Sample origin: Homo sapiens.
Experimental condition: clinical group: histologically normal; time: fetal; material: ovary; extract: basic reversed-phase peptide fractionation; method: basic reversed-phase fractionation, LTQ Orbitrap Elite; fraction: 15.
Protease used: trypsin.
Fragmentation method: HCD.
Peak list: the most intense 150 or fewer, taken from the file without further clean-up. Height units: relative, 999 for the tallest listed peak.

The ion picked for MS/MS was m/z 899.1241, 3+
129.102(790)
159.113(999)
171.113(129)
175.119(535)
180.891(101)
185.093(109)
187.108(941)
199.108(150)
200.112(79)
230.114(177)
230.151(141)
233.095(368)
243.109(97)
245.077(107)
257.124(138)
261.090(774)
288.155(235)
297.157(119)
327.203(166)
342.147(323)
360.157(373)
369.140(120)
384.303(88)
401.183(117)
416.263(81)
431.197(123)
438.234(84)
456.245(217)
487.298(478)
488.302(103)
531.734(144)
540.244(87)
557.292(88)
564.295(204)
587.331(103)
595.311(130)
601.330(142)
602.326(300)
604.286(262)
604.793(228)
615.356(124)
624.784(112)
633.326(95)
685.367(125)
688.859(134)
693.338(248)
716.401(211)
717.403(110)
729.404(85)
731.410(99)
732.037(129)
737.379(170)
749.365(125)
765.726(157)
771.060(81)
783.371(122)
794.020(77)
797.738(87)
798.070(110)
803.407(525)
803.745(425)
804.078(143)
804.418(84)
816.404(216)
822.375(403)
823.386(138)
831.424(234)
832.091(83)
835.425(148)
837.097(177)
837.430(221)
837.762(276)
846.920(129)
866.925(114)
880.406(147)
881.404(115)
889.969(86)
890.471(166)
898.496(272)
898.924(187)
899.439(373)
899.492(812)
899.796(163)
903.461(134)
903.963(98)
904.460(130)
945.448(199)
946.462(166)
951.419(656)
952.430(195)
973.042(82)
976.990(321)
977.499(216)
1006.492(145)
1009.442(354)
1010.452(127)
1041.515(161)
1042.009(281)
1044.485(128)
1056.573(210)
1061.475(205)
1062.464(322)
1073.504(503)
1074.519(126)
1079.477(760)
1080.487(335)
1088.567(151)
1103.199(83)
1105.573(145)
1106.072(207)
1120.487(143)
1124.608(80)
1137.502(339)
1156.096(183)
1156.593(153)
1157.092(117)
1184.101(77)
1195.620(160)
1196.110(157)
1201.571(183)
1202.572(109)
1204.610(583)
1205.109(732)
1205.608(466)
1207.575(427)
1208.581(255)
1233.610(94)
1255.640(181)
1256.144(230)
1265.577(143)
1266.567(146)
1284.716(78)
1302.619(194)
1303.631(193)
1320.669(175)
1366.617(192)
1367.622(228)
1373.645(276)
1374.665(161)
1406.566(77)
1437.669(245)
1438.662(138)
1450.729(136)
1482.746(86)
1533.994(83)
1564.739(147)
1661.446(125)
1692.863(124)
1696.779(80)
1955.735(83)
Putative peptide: SVTPTKEFLKDEIKQEEETC[+57.0215]KR
Certainty: confident
Modified residues: carbamidomethylation on C20
Molecular formula: C115H191N31O41S
Calculated mass: 2694.3534 Da
Protein match: Remodeling and spacing factor 1 (RSF1, Q96T23)
Residues: 406-427
Stretches of unproven order: S1-V2, D11-E12, T19-K21
Ions assigned:
ion	m/z
a2	159.11
b2	187.11
y8	1079.48
y19 2+ M+1	1205.11
y7	951.42
y19 2+	1204.61
y1	175.12
y19 3+	803.41
y19 2+ M+2	1205.61
y9	1207.58
y19 3+ M+1	803.75
y6	822.38
y8 M+1	1080.49
y8-NH3	1062.46
y15 2+	976.99
y16 2+ M+1	1042.01
y20 3+ M+2	837.76
y9 2+	604.29
y9 M+1	1208.58
y5	693.34
b3	288.16
y9 2+ M+1	604.79
y20 3+ M+1	837.43
int(PTKE)	456.25
y15 2+ M+1	977.50
int(PTKEFL)	716.40
y17 2+ M+1	1106.07
y8-H2O	1061.48
y4	564.30
y7 M+1	952.43
y18 2+	1156.10
y20 3+	837.10
y10	1320.67
int(PTK)	327.20
b8	890.47
y16 2+	1041.52
y19-H2O 2+	1195.62
y18 2+ M+1	1156.59
y12	1564.74
y17 2+	1105.57
y8-NH3 2+	531.73
y19 3+ M+2	804.08
y14 2+	903.46
y14 2+ M+2	904.46
y13 2+	846.92
y18 2+ M+2	1157.09
int(PTKEFL) M+1	717.40
y14 2+ M+1	903.96
y8 2+	540.24
y19 3+ M+3	804.42